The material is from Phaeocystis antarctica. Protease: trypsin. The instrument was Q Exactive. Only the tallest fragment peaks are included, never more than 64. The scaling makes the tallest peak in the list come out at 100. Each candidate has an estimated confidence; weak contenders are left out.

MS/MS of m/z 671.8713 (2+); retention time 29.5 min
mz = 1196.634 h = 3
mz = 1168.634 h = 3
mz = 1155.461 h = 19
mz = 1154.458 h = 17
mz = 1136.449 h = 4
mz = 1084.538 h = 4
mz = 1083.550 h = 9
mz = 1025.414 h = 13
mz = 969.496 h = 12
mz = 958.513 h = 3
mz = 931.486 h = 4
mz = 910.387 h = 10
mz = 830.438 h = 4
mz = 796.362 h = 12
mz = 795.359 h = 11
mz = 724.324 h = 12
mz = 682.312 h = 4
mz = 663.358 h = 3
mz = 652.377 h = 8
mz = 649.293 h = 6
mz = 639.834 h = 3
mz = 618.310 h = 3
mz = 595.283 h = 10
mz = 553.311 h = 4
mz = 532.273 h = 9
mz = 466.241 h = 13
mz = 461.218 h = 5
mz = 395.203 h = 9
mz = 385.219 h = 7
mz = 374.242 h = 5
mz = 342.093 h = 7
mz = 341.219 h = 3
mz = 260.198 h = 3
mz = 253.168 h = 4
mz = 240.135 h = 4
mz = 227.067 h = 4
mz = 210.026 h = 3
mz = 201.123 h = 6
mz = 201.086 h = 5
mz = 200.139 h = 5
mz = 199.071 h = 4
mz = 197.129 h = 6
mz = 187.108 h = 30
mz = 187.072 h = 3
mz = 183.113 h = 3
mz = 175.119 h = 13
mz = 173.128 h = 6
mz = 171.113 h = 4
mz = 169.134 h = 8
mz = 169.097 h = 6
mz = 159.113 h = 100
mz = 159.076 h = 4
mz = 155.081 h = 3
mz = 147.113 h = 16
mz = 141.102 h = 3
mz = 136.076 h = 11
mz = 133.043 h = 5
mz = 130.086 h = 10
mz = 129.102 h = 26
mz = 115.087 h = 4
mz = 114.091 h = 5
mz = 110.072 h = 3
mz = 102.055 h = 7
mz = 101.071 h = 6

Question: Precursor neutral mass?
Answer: 1341.728 Da, obtained as 2 × (m/z − 1.00728).

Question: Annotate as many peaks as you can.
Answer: 147.113 is y1, 260.198 is y2, 374.242 is y3, 958.513 is y9, 385.219 is b3, 553.311 is b5, 652.377 is b6, 969.496 is b9, 1083.550 is b10, 1196.634 is b11, 129.102 is y1-H2O, 130.086 is y1-NH3, 253.168 is b2-NH3, 1168.634 is a11, 663.358 is p-NH3^2

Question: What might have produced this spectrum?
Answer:
1. LRDPAVTTDNLK (prob. 0.99)